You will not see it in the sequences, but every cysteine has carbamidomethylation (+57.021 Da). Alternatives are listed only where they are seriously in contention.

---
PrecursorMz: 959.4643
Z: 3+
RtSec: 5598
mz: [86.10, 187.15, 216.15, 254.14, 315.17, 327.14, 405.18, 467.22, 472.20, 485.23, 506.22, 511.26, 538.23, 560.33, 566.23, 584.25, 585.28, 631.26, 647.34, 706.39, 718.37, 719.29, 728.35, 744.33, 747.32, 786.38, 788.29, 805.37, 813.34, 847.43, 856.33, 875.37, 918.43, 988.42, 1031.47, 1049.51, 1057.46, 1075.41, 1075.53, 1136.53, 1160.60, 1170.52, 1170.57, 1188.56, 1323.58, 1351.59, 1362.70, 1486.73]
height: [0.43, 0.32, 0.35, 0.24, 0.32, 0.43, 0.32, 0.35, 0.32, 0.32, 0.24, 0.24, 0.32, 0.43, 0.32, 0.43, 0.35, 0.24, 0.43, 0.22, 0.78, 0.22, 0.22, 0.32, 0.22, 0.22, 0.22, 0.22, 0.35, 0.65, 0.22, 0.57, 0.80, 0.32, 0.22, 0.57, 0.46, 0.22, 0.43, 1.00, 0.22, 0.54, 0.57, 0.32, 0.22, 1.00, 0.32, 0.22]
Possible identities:
1. MLDSHYQISIYYIISMAEASSNLAR, probability 99%
Modified residues: none | Molecular formula: C127H198N32O40S2 | Monoisotopic mass: 2875.3885 Da | Backbone bonds with an ion: 15 of 24 | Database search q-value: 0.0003 | Protein match: Glutamyl-tRNA(Gln) amidotransferase subunit A (gatA, P56114) | Residues: 271-295 | Observed mass: 2875.371 Da
Assignments:
| m/z | ion |
|---|---|
| 315.17 | y6-H2O 2+ |
| 327.14 | int. YY |
| 538.23 | b9 2+ |
| 560.33 | y5 |
| 566.23 | b5-H2O |
| 584.25 | b5 |
| 647.34 | y6 |
| 718.37 | y7 |
| 747.32 | b6 |
| 805.37 | b13-H2O 2+ |
| 847.43 | y8 |
| 875.37 | b7 |
| 918.43 | y9 |
| 988.42 | b8 |
| 1031.47 | y10-H2O |
| 1049.51 | y10 |
| 1057.46 | b9-H2O |
| 1075.53 | b9 |
| 1136.53 | y11 |
| 1170.57 | b10-H2O |
| 1188.56 | b10 |
| 1351.59 | b11 |
| 1362.70 | y13 |

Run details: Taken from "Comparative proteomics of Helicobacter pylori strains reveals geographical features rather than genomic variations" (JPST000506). Conditions of this sample: organism: Helicobacter pylori. The protein sample was treated with trypsin for digestion.